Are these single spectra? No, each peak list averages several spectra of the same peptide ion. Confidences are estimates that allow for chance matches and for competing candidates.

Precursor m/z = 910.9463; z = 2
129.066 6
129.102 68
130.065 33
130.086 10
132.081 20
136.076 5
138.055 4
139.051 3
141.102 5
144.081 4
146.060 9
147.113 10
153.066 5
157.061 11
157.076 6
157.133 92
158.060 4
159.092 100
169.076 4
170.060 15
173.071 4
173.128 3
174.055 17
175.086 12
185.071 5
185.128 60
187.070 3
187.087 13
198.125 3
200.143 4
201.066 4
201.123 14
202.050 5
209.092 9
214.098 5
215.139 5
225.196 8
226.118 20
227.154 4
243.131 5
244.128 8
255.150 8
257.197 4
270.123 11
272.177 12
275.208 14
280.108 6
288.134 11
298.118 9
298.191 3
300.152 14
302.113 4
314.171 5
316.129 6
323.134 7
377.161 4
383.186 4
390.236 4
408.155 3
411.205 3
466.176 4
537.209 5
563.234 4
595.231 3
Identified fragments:
- 129.102: y1-H2O
- 130.086: y1-NH3
- 147.113: y1
- 157.133: a2
- 159.092: imm W
- 185.128: b2
- 257.197: y2-H2O
- 275.208: y2
- 300.152: LAD internal
- 314.171: b3
- 390.236: y3
Call: ALEWLADIW(ox)W(ox)DDKK (prob. 0.30) / ALEW(ox)LADIW(ox)WDDKK (prob. 0.30) / ALEW(ox)LADIWW(ox)DDKK (prob. 0.30)
The site of the modification is ambiguous.

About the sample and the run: Fragment ions were generated by HCD.